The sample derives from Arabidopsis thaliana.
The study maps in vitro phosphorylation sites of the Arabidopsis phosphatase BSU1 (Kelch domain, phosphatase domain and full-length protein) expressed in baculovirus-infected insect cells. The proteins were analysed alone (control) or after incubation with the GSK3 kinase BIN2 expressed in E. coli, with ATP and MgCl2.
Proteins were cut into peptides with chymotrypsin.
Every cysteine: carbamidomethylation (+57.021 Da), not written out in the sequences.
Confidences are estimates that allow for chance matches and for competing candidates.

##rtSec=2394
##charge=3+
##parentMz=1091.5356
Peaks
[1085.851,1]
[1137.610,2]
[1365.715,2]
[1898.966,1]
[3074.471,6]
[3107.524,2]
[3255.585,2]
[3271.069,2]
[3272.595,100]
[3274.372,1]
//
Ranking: {"VVTGNMGSNDKVGDFVATDLDTGRPSTTVRY": "60%", "other": "40%"}
Labelled peaks:
- 3272.595: parent
- 3074.471: y29
- 1365.715: y12
- 1137.610: y10
- 1085.851: parent-NH3+++
- 1898.966: y17